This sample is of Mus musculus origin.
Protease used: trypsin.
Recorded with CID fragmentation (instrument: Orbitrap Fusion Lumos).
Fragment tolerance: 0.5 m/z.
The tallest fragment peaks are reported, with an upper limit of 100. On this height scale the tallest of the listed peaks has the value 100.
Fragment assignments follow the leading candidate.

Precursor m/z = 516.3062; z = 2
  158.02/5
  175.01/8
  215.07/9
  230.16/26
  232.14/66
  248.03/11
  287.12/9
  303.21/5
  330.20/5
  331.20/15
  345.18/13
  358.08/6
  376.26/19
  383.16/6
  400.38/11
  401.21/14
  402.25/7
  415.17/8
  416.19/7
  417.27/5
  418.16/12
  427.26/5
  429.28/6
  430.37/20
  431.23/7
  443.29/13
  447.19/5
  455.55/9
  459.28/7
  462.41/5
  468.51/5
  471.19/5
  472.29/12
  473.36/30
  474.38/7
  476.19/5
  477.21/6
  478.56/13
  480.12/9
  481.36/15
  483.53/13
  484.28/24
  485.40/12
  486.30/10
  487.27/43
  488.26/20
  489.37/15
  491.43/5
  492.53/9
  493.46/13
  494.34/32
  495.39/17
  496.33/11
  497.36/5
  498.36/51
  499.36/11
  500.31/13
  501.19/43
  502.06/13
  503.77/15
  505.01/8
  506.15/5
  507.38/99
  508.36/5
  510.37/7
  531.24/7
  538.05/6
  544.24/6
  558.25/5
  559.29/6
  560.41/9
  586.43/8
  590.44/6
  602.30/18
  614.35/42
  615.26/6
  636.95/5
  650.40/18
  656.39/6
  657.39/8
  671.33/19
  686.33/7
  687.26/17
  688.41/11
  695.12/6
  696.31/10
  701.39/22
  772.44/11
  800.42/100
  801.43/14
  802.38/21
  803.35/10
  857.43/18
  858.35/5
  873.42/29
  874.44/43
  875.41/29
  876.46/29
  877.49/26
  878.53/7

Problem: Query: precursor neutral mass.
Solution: Evaluating 2 × (m/z − 1.00728) gives 1030.598 Da.

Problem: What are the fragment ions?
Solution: 175.01 -> y1, 232.14 -> y2, 418.16 -> y4, 531.24 -> y5, 602.30 -> y6, 701.39 -> y7, 331.20 -> b1, 430.37 -> b2, 501.19 -> b3, 614.35 -> b4, 671.33 -> b5, 800.42 -> b6, 857.43 -> b7, 158.02 -> y1-NH3, 215.07 -> y2-NH3, 303.21 -> a1, 473.36 -> a3, 507.38 -> parent-H2O++, 431.23 -> b2 isotope, 502.06 -> b3 isotope, 615.26 -> b4 isotope, 801.43 -> b6 isotope, 858.35 -> b7 isotope

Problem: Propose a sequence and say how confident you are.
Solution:
* (tmt)-TVAIGEGR | 0.99

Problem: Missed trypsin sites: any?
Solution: No.

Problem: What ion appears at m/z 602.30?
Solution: The annotation at m/z 602.30 is y6, which stands for the last 6 residues (AIGEGR), charge 1+.

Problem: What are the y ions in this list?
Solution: y1, y2, y4, y5, y6 and y7.